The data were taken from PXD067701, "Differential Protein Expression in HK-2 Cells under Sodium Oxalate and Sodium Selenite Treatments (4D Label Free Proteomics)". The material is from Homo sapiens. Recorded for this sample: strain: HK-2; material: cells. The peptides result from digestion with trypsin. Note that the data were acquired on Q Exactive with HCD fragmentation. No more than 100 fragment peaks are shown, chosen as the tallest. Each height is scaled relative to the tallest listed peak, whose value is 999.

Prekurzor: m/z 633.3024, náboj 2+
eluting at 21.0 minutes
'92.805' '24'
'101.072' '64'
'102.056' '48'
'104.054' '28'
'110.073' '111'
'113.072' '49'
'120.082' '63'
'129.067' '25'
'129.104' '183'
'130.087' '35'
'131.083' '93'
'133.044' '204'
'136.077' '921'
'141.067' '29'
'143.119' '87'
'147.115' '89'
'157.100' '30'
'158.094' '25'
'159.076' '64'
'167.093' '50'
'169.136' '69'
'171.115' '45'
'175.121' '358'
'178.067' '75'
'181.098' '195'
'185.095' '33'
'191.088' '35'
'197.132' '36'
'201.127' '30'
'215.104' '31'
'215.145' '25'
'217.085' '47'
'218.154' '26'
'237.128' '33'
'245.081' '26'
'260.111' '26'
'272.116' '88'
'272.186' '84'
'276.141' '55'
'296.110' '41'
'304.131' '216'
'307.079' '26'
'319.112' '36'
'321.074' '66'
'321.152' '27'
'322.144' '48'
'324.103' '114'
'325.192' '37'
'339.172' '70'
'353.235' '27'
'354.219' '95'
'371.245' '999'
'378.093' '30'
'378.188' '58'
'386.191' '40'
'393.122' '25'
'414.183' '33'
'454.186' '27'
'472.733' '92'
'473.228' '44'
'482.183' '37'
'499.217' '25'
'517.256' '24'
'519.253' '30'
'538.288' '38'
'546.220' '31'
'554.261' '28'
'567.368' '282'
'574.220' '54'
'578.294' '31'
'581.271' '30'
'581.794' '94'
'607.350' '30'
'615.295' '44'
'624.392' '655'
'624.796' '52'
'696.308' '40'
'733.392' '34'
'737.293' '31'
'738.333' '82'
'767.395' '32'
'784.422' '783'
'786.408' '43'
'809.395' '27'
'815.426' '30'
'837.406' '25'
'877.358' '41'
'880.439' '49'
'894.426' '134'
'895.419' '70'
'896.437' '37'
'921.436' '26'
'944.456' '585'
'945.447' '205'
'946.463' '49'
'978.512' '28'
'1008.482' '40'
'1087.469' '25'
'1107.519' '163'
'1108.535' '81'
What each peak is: 175.121 is y1 +R, 371.245 is y3 +PV, 567.368 is y5 +PV, 624.392 is y6 +G, 784.422 is y7 +C(cam), 944.456 is y8 +C(cam), 472.733 is y8²⁺, 1107.519 is y9 +Y, 554.261 is y9²⁺, 159.076 is b2 +GT, 322.144 is b3 +Y, 482.183 is b4 +C(cam), 158.094 is y1-NH3, 353.235 is y3-H2O, 354.219 is y3-NH3, 767.395 is y7-NH3, 141.067 is b2-H2O, 304.131 is b3-H2O, 131.083 is a2, 624.796 is precursor-NH3²⁺, 169.136 is internal-PV-CO, 197.132 is internal-PV, 296.110 is internal-YC(cam)-CO, 321.074 is internal-C(cam)C(cam), 324.103 is internal-YC(cam), 378.093 is internal-C(cam)C(cam)G, 414.183 is internal-C(cam)GPV, 133.044 is imm. C(cam), 136.077 is imm. Y
Sequence: GTYC(cam)C(cam)GPVPVR, 99%
PTMs: carbamidomethylation on C4 and carbamidomethylation on C5 | Intensity explained: 63% | Backbone bonds with an ion: 7 of 10 | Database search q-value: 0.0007 | Protein match: Protein-glutamine gamma-glutamyltransferase 2 (TGM2, P21980) | Organism: Homo sapiens | Neutral mass: 1264.590 Da | Order not shown by the fragments: G1-T2, P7-V8, P9-V10